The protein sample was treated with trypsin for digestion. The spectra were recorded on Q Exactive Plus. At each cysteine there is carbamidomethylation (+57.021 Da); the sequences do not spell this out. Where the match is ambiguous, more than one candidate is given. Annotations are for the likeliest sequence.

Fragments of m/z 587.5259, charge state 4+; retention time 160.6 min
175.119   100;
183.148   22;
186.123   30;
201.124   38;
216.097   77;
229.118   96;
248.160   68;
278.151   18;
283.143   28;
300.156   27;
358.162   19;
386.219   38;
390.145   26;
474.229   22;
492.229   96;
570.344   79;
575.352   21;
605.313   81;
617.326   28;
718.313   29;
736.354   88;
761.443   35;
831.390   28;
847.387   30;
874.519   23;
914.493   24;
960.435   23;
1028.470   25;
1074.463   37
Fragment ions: 248.160 is y2 +TK, 492.229 is y4 +DE, 605.313 is y5 +I, 736.354 is y6 +M, 718.313 is b6, 831.390 is b7 +L, 960.435 is b8 +E, 847.387 is y7-17, 201.124 is int DL-28, 229.118 is int DL, 358.162 is int EDL
Peptide call: VKDMEDLENVFYQMIDETK (prob. 0.99)
Modified residues: none
Elemental formula: C102H159N23O36S2
Theoretical neutral mass: 2346.0760 Da
Precursor error: -0.6 ppm
Matched intensity: 48%
Bonds covered: 7 of 18
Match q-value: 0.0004
Observed mass: 2346.074 Da
Residues whose order the peaks leave open: V1-D6, N9-Q13, D16-E17, T18-K19